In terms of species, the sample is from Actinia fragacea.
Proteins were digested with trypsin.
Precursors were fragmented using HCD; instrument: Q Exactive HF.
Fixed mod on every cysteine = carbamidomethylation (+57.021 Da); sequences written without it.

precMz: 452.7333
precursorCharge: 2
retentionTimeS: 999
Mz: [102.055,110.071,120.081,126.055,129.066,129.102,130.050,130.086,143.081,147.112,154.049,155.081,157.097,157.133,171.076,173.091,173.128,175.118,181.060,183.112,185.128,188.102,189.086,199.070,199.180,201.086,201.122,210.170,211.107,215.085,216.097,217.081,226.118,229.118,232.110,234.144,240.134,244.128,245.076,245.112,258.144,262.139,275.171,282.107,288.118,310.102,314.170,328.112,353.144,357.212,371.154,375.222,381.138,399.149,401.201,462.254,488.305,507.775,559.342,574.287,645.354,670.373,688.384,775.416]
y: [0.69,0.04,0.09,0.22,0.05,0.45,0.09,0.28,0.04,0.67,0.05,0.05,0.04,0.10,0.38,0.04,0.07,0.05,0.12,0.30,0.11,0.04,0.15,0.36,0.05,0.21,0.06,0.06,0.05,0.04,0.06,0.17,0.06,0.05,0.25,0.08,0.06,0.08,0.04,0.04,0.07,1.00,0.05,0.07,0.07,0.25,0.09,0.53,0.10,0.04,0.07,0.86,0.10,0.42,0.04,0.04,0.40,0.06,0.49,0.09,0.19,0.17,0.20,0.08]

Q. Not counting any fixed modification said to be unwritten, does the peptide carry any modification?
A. No modification to report.

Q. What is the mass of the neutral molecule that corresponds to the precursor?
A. Neutral mass: 903.452 Da; formula: (m/z − 1.00728) × 2.

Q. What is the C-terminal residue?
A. The residue is lysine (K).

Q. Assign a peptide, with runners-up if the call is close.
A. ESEAIIDK
Match confidence: high

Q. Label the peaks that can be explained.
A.
- a_1, 102.055
- y_1-H2O, 129.102
- y_1-NH3, 130.086
- y_1, 147.112
- int(AI-CO), 157.133
- int(EA-CO), 173.091
- int(AI), 185.128
- a_2, 189.086
- b_2-H2O, 199.070
- int(EA), 201.086
- int(ID-CO), 201.122
- b_2, 217.081
- int(ID), 229.118
- y_2-H2O, 244.128
- y_2-NH3, 245.112
- y_2, 262.139
- int(SEA), 288.118
- int(EAI), 314.170
- b_3-H2O, 328.112
- y_3-H2O, 357.212
- y_3, 375.222
- b_4-H2O, 399.149
- int(SEAI), 401.201
- y_4, 488.305
- y_5, 559.342
- y_6-H2O, 670.373
- y_6, 688.384
- y_7, 775.416